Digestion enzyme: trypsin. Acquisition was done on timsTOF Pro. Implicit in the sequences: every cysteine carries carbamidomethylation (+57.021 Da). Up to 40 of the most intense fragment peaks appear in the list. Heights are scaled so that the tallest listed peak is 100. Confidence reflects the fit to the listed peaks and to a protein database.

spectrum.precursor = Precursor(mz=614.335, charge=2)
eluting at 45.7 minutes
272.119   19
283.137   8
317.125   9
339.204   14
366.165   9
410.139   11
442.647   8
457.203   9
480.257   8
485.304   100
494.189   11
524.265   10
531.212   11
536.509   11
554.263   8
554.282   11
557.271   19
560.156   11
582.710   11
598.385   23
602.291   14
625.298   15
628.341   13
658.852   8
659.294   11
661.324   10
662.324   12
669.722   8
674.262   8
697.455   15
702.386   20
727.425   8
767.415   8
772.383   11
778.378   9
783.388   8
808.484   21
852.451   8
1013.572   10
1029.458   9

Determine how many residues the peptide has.
Length: 11 residues.

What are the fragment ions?
272.119 b3; 317.125 internal GMQ; 485.304 y4; 598.385 y5; 697.455 y6; 808.484 y7-17; 1013.572 y9

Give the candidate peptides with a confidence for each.
DVGMQVIPQIK, very strong

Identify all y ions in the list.
y4, y5, y6 and y9.

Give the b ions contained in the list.
b3.

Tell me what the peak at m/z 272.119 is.
The peak at m/z 272.119 comes from b3, that is, the first 3 residues (DVG), charge 1+.

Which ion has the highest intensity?
Peak at m/z 485.304, assigned y4: the last 4 residues (PQIK), charge 1+.